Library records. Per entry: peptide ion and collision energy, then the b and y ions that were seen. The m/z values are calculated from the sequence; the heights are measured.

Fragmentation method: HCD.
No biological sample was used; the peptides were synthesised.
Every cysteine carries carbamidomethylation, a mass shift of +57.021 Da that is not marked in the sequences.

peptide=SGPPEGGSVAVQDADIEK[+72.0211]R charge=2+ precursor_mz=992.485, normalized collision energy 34
1742.856: 4456 <y16>;
1645.803: 1466 <y15>;
1516.760: 4341 <y14>;
1459.739: 1035 <y13>;
1402.717: 1160 <y12>;
1315.685: 3015 <y11>;
1216.617: 6611 <y10>;
1145.580: 4934 <y9>;
1046.511: 5332 <y8>;
920.458: 10000 <y17++>;
918.453: 3245 <y7>;
871.931: 1628 <y16++>;
803.426: 4253 <y6>;
732.389: 1848 <y5>;
617.362: 3972 <y4>;
525.230: 928 <b6>;
504.278: 1738 <y3>;
468.209: 865 <b5>;
375.235: 3496 <y2>;
339.166: 842 <b4>;
242.114: 1355 <b3>;
175.119: 4031 <y1>

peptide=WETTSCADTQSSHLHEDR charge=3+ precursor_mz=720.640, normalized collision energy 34
1642.687: 725 <y14>;
1555.655: 1383 <y13>;
1395.625: 3337 <y12>;
1324.588: 3838 <y11>;
1209.561: 4226 <y10>;
1108.513: 3481 <y9>;
987.416: 1116 <y17++>;
980.454: 6860 <y8>;
922.895: 5098 <y16++>;
893.422: 3547 <y7>;
872.371: 2732 <y15++>;
821.847: 5337 <y14++>;
806.390: 4380 <y6>;
778.331: 3535 <y13++>;
698.316: 3289 <y12++>;
669.331: 5718 <y5>;
662.797: 1697 <y11++>;
605.284: 3557 <y10++>;
556.247: 10000 <y4>;
490.731: 490 <y8++>;
419.188: 4089 <y3>;
417.177: 1294 <b3>;
403.699: 977 <y6++>;
316.129: 5620 <b2>;
290.146: 4551 <y2>;
175.119: 8052 <y1>

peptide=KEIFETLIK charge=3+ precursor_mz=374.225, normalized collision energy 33
748.388: 385 <b6>;
647.340: 299 <b5>;
603.371: 527 <y5>;
518.297: 699 <b4>;
474.329: 1503 <y4>;
373.281: 1983 <y3>;
371.229: 827 <b3>;
324.174: 126 <b5++>;
260.197: 9899 <y2>;
258.145: 305 <b2>;
237.668: 219 <y4++>;
187.144: 3785 <y3++>;
147.113: 10000 <y1>

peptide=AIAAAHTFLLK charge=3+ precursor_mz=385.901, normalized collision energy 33
900.530: 846 <y8>;
829.493: 1285 <y7>;
758.456: 2612 <y6>;
621.397: 3662 <y5>;
520.349: 2196 <y4>;
486.287: 1108 <y9++>;
450.769: 1252 <y8++>;
415.250: 1396 <y7++>;
379.732: 3276 <y6++>;
373.281: 1068 <y3>;
327.203: 662 <b4>;
260.197: 4387 <y2>;
256.166: 873 <b3>;
185.128: 4949 <b2>;
147.113: 10000 <y1>

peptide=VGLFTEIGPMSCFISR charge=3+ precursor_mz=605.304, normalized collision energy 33
1167.565: 754 <y10>;
1054.481: 3833 <y9>;
997.459: 2593 <y8>;
900.407: 3225 <y7>;
817.445: 806 <b8>;
769.366: 10000 <y6>;
760.424: 415 <b7>;
682.334: 3452 <y5>;
647.340: 1370 <b6>;
527.744: 531 <y9++>;
522.303: 4106 <y4>;
499.233: 2220 <y8++>;
375.235: 1705 <y3>;
341.671: 391 <y5++>;
270.181: 1566 <b3>;
262.151: 1906 <y2>;
175.119: 2808 <y1>;
157.097: 684 <b2>

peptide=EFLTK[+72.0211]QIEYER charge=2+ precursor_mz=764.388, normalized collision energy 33
1251.658: 4377 <y9>;
1138.574: 10000 <y8>;
1037.526: 7397 <y7>;
837.410: 8491 <y6>;
709.352: 5142 <y5>;
691.366: 165 <b5>;
596.267: 4070 <y4>;
569.791: 344 <y8++>;
519.267: 847 <y7++>;
467.225: 2878 <y3>;
390.202: 741 <b3>;
304.162: 1086 <y2>;
277.118: 5093 <b2>;
175.119: 3528 <y1>

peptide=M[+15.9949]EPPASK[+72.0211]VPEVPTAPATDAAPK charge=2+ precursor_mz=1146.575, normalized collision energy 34
1463.774: 1322 <y15>;
1364.706: 10000 <y14>;
1138.610: 1522 <y12>;
1039.542: 6963 <y11>;
1008.536: 2676 <y20++>;
928.444: 2067 <b8>;
841.441: 1652 <y9>;
829.376: 1158 <b7>;
770.404: 5723 <y8>;
386.240: 1316 <y4>;
374.138: 1035 <b3>;
315.203: 776 <y3>;
277.085: 1042 <b2>;
244.166: 5352 <y2>;
147.113: 1379 <y1>

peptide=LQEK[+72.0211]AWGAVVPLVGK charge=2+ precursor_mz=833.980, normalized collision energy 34
1425.810: 365 <y13>;
1296.767: 352 <y12>;
1154.620: 187 <b10>;
1096.651: 1177 <y11>;
1055.552: 363 <b9>;
1025.614: 1841 <y10>;
956.484: 290 <b8>;
885.446: 239 <b7>;
839.535: 2131 <y9>;
828.425: 239 <b6>;
782.513: 374 <y8>;
711.476: 457 <y7>;
642.346: 533 <b5>;
612.408: 1434 <y6>;
571.309: 605 <b4>;
513.340: 10000 <y5>;
478.745: 88 <b8++>;
443.227: 82 <b7++>;
416.287: 323 <y4>;
371.193: 1321 <b3>;
303.203: 2126 <y3>;
242.150: 2573 <b2>;
204.134: 1664 <y2>;
147.113: 530 <y1>

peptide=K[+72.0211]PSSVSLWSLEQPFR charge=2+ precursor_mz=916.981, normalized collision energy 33
1632.838: 2455 <y14>;
1535.785: 3867 <y13>;
1448.753: 2751 <y12>;
1361.721: 2480 <y11>;
1262.653: 10000 <y10>;
1175.621: 3071 <y9>;
1062.537: 7539 <y8>;
1044.536: 304 <b9>;
957.504: 264 <b8>;
876.457: 5146 <y7>;
816.923: 553 <y14++>;
789.425: 1309 <y6>;
771.425: 321 <b7>;
676.341: 1125 <y5>;
658.341: 709 <b6>;
588.314: 98 <y9++>;
571.309: 1243 <b5>;
547.299: 1858 <y4>;
472.240: 1016 <b4>;
419.240: 2284 <y3>;
386.216: 252 <b7++>;
385.208: 2700 <b3>;
322.187: 161 <y2>;
298.176: 2593 <b2>;
175.119: 1400 <y1>

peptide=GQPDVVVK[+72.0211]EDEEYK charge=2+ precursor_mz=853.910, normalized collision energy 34
1521.732: 4648 <y12>;
1424.679: 1677 <y11>;
1309.652: 3110 <y10>;
1210.584: 6475 <y9>;
1111.515: 10000 <y8>;
1012.447: 7886 <y7>;
812.331: 3296 <y6>;
761.370: 1432 <y12++>;
683.288: 2600 <y5>;
568.261: 1581 <y4>;
310.176: 3274 <y2>;
186.087: 5571 <b2>;
147.113: 2094 <y1>